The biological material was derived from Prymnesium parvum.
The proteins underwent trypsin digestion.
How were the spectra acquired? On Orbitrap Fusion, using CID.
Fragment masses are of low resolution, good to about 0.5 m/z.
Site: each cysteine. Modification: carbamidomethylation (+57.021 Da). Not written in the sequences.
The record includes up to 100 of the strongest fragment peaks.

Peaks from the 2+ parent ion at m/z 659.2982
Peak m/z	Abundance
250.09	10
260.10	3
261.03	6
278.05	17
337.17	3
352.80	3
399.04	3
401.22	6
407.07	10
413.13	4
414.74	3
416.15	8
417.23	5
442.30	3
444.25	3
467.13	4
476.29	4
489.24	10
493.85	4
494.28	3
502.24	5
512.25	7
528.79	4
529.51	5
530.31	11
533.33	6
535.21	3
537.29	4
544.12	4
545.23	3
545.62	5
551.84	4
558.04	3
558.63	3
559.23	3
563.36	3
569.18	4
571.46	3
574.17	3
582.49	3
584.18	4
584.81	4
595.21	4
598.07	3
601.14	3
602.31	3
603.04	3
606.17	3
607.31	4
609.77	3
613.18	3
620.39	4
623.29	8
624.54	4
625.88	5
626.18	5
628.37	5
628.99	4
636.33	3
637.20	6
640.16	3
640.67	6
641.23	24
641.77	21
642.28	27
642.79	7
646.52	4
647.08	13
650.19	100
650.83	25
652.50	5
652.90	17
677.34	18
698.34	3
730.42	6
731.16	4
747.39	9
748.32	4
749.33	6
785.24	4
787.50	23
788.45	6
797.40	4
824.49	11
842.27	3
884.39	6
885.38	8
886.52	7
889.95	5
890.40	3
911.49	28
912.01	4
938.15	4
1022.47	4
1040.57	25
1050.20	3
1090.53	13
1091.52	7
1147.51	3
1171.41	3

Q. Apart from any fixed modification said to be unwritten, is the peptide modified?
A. No, none.

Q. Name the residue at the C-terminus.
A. The residue is lysine (K).

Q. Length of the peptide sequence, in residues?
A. Residues: 12.

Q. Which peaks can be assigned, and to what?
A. 533.33: y(5); 620.39: y(6) +S; 677.34: y(7) +G; 824.49: y(8) +F; 911.49: y(9) +S; 1040.57: y(10) +E; 278.05: b(2) +NY; 407.07: b(3) +E; 494.28: b(4) +S; 641.23: b(5) +F; 698.34: b(6) +G; 785.24: b(7) +S; 1171.41: b(11); 1022.47: y(10)-18; 260.10: b(2)-18; 261.03: b(2)-17; 623.29: b(5)-18; 250.09: a(2); 613.18: a(5); 650.19: p-18^2

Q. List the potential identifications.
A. NYESFGSSLGEK - near certain, 99%

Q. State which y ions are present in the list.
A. y5, y6, y7, y8, y9 and y10.

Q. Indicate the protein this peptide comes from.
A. Uncharacterized protein (AB1Y20_018017, A0AB34JQK3), residues 28 to 39.

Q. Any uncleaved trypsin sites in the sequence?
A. Zero.

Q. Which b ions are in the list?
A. b2, b3, b4, b5, b6, b7 and b11.